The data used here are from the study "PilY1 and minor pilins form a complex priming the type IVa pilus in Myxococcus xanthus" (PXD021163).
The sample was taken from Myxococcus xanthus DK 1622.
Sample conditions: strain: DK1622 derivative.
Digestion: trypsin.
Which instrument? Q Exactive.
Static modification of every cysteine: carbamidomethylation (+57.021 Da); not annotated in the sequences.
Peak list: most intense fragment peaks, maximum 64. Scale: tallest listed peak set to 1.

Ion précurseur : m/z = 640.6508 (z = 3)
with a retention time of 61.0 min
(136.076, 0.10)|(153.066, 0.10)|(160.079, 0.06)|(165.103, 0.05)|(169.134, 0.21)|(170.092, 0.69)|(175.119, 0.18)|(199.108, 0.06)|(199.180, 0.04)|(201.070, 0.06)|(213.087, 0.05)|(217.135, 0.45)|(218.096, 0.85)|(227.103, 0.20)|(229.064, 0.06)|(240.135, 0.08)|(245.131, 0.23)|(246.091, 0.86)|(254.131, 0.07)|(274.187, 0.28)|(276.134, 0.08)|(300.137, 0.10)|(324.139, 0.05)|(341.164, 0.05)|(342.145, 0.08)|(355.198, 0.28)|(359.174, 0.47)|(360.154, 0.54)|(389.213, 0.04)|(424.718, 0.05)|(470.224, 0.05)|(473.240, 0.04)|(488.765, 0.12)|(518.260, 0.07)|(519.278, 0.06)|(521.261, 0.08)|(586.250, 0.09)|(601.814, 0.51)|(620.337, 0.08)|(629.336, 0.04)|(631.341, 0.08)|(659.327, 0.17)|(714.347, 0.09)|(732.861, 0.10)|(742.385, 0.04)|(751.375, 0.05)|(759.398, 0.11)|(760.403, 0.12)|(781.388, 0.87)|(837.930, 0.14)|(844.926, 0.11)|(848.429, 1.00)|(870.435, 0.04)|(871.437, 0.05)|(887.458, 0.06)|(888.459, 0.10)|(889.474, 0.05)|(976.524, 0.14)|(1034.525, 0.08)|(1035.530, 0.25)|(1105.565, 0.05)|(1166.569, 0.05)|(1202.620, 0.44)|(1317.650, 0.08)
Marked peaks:
175.119: y1
199.108: internal-PE-CO
213.087: internal-DP
217.135: internal-MI-CO
218.096: a2
227.103: internal-PE
229.064: b2-NH3
245.131: internal-MI
246.091: b2
274.187: y2
341.164: b3-H2O
342.145: b3-NH3
355.198: internal-PEK
359.174: b3
360.154: internal-PFD
424.718: y8++
470.224: internal-DPEK
473.240: internal-IPFD
488.765: y9++
521.261: y14+++
586.250: internal-PFDPE
601.814: y11++
620.337: y6
659.327: y12++
714.347: internal-PFDPEK
732.861: y13++
751.375: y7
781.388: y14++
837.930: y15++
848.429: y8
976.524: y9
1105.565: y10
1202.620: y11
1317.650: y12
Sequence: NMIPFDPEKPMTTSGVR (0.99)
Modifications: none
Chemical formula: C83H134N22O26S2
Calculated monoisotopic mass: 1918.9281 Da
Precursor error: +1.3 ppm
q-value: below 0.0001
Protein: Serine hydroxymethyltransferase (glyA, Q1D345)
Organism: Myxococcus xanthus
Observed mass: 1918.931 Da